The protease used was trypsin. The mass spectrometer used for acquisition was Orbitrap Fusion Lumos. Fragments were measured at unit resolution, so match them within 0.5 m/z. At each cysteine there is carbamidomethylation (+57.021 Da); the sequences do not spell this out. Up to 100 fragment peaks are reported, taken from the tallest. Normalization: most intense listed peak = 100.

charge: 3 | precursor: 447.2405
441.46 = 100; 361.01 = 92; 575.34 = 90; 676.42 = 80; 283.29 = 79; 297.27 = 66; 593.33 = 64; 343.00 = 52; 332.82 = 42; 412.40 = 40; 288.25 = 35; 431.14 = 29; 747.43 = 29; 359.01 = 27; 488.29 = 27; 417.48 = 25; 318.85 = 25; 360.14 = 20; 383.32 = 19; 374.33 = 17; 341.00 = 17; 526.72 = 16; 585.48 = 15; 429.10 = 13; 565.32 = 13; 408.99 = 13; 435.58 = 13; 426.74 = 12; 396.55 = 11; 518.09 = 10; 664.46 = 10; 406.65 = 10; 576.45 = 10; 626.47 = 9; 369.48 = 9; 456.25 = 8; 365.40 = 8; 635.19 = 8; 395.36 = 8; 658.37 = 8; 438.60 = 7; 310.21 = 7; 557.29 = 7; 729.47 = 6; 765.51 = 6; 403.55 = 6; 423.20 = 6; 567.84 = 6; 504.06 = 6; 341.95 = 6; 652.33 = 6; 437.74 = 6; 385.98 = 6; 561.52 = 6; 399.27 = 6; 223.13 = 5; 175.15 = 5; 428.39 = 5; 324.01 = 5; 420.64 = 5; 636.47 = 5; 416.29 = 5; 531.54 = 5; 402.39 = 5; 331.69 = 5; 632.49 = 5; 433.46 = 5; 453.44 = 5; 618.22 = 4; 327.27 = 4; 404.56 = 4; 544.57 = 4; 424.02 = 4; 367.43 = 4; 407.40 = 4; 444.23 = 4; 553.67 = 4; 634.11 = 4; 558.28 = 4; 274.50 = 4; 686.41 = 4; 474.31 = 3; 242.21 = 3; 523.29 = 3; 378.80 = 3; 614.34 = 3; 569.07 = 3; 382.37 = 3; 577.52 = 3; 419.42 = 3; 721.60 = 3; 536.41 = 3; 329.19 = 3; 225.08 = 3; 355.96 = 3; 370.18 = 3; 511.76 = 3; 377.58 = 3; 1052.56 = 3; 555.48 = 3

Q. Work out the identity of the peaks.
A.
ion	m/z
y1	175.15
y2	288.25
y4	488.29
y5	575.34
y6	676.42
y7	747.43
y10(2+)	585.48
b3	327.27
b4	456.25
b5	593.33
b5(2+)	297.27
b6	664.46
b6(2+)	332.82
b7	765.51
b7(2+)	383.32
b8(2+)	426.74
b10	1052.56
b10(2+)	526.72
y3-H2O	399.27
y5-H2O	557.29
y7-H2O(2+)	365.40
b3-NH3	310.21
a5	565.32
y7(2+) or b7-H2O(2+)	374.33
prec-H2O(3+)	441.46
y5 M+1	576.45

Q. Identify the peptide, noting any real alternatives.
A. {"AVREHATSAEIR": 0.99}

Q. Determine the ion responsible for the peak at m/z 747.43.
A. The m/z 747.43 peak is y7, meaning the last 7 residues (ATSAEIR), charge 1+.

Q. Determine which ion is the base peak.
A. m/z 441.46 is identified as prec-H2O(3+), representing the whole peptide after loss of water.